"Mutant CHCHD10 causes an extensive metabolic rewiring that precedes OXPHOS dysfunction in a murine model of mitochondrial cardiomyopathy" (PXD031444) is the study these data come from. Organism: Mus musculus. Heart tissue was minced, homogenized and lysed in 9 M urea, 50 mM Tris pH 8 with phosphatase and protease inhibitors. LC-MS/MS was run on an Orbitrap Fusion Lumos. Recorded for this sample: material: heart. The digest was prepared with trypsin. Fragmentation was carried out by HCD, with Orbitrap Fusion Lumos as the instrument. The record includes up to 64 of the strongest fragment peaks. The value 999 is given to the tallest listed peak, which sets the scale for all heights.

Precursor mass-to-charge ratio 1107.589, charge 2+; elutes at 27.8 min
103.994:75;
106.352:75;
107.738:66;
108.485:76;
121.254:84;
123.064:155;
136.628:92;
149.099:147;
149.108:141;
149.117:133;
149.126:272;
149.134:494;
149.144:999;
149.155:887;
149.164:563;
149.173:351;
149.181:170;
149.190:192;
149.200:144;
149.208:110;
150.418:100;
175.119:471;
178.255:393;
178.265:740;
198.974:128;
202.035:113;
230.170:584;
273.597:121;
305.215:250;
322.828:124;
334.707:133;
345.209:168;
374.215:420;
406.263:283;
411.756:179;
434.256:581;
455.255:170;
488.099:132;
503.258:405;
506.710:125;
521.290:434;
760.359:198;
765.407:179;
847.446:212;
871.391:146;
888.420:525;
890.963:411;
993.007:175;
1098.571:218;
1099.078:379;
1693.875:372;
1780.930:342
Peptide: [TMTpro]-ESPFK[TMTpro]EQQEEQAR [0.99]
Modified residues: a TMTpro tag on the N-terminus and a TMTpro tag on K5 | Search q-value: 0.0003 | Protein's organism: Mus musculus | Order not shown by the fragments: P3-F4, K5-E6, Q8-E9, Q11-A12
Fragment assignments: 175.119: y1; 305.215: intact tag; 374.215: y3; 406.263: a1; 434.256: b1; 503.258: y4; 521.290: b2; 760.359: y6; 765.407: b4; 847.446: y11++; 871.391: y7-NH3; 888.420: y7; 890.963: y12++; 1099.078: prec-NH3++; 1693.875: y11; 1780.930: y12